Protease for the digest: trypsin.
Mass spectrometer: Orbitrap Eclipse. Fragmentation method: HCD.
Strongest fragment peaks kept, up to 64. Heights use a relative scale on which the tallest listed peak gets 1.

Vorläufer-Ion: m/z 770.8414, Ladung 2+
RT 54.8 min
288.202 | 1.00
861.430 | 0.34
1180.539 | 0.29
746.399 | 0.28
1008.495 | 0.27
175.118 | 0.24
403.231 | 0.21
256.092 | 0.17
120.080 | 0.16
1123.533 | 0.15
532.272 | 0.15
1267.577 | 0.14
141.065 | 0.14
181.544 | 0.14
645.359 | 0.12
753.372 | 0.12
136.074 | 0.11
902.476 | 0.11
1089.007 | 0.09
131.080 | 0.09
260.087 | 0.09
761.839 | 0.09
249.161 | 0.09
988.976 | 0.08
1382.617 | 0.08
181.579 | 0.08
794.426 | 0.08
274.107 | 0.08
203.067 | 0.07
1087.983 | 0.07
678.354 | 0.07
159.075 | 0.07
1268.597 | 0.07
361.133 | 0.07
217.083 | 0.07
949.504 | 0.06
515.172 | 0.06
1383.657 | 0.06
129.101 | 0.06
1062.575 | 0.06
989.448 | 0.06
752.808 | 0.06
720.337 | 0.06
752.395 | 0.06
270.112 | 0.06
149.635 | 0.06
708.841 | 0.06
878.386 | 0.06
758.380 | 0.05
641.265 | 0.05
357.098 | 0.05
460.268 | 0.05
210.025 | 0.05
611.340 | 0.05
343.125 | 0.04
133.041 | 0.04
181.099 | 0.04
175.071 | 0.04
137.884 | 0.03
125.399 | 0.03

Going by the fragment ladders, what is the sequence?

For the precursor at m/z 770.8414 in charge state 2+, the neutral mass is 1539.668 Da.

Stepping through the y ions from the C-terminus, beginning from water plus a proton (19.018):
y1 175.118: +156.100 = R
y2 288.202: +113.084 = L/I
y3 403.231: +115.029 = possibly D
y4 532.272: +129.041 = E
y5 645.359: +113.087 = L/I
y6 746.399: +101.040 = T
y7 861.430: +115.031 = D
y8 1008.495: +147.065 = F
y9 1123.533: +115.038 = D
y10 1180.539: +57.006 = G
y11 1267.577: +87.038 = S
y12 1382.617: +115.040 = D
What is left from the last y ion to MH+: 158.06 = a gap (could be A + S, or G + T, in either order)

b ladder (N-terminus first), start = proton (1.007):
b2 159.075: +158.068 = a gap (could be A + S, or G + T, in either order)
b3 274.107: +115.032 = D
b4 361.133: +87.026 = S

That gives <158.068>DSGDFDTLE<115.029>LR; these steps do not settle the rest. L stands for leucine or isoleucine, which have the same mass.

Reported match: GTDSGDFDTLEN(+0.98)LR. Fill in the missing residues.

The gap of 158.068 is GT, calculated 158.069.
The gap of 115.029 is N(+0.98), calculated 115.027.
Peptide mass: 1539.669 Da (calculated).

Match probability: 0.99
Peak labels:
mz,ion
288.202,y2
861.430,y7
1180.539,y10
746.399,y6
1008.495,y8
175.118,y1
403.231,y3
256.092,b3-H2O
120.080,F immonium
1123.533,y9
532.272,y4
1267.577,y11
141.065,b2-H2O
645.359,y5
131.080,a2
260.087,int. DSG
761.839,precursor-H2O^2+
1382.617,y12
274.107,b3
203.067,int. DS
159.075,b2
361.133,b4
217.083,int. TD
515.172,b6-H2O
343.125,b4-H2O
175.071,int. DS-CO